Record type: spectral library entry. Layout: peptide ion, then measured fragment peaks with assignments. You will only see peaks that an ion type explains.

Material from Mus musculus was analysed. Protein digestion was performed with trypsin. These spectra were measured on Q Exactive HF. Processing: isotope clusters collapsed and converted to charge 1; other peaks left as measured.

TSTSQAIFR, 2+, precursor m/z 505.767
161.092 34 (a2)
171.076 19 (b2-H2O)
175.119 24 (y1)
189.087 29 (b2)
272.124 37 (b3-H2O)
305.161 4 (y2-NH3)
322.188 21 (y2)
435.271 19 (y3)
617.341 10 (y5-NH3)
634.367 42 (y5)
721.399 94 (y6)
804.437 14 (y7-H2O)
822.446 100 (y7)
909.480 14 (y8)
Match confidence: 99%

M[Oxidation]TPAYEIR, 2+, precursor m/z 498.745
141.102 3 (PA-CO internal)
169.097 4 (PA internal)
175.119 14 (y1)
185.092 3 (b2-CH4SO)
221.096 14 (a2)
249.090 13 (b2)
288.203 16 (y2)
417.245 7 (y3)
461.204 4 (PAYE internal)
466.745 3 (precursor-CH4SO++)
489.744 2 (precursor-H2O++)
580.309 11 (y4)
651.346 21 (y5)
748.399 100 (y6)
Match confidence: 99%

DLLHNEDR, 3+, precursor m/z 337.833
158.092 2 (y1-NH3)
175.119 19 (y1)
201.123 60 (a2)
223.155 9 (LH-CO internal)
229.118 2 (b2)
251.150 23 (LH internal)
290.146 13 (y2)
326.643 2 (y5-H2O++)
327.135 4 (y5-NH3++)
401.177 2 (y3-H2O)
419.187 7 (y3)
516.204 6 (y4-NH3)
533.231 68 (y4)
670.290 100 (y5)
766.347 3 (y6-NH3)
783.374 27 (y6)
Match confidence: 99%

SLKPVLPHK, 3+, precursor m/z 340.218
147.113 20 (y1)
169.134 10 (PV-CO internal)
173.129 49 (a2)
191.116 14 (y3++)
197.128 13 (PV internal)
201.124 9 (b2)
207.124 10 (PH-CO internal)
226.155 8 (KP internal)
235.119 91 (PH internal)
266.161 23 (y2-H2O)
284.172 32 (y2)
325.223 27 (KPV internal)
363.214 17 (y3-H2O)
381.224 100 (y3)
426.272 9 (b4)
507.329 11 (b5-H2O)
525.340 73 (b5)
690.430 24 (y6)
Match confidence: 99%

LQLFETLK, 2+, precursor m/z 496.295
147.113 14 (y1)
187.144 6 (TL-CO internal)
197.128 4 (TL-H2O internal)
214.155 3 (a2)
215.139 8 (TL internal)
225.123 13 (b2-NH3)
233.165 3 (LF-CO internal)
242.150 35 (b2)
260.197 12 (y2)
261.159 8 (LF internal)
277.118 2 (FE internal)
361.244 17 (y3)
490.287 8 (y4)
491.250 4 (LFET internal)
637.355 35 (y5)
750.439 100 (y6)
860.487 21 (y7-H2O)
861.470 31 (y7-NH3)
878.502 16 (y7)
Match confidence: 99%

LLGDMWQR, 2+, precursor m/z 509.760
159.091 2 (imm W)
175.119 9 (y1)
199.180 43 (a2)
227.175 9 (b2)
286.152 2 (y2-NH3)
303.177 2 (y2)
489.257 5 (y3)
620.295 27 (y4)
735.322 6 (y5)
792.344 100 (y6)
905.429 23 (y7)
Match confidence: 99%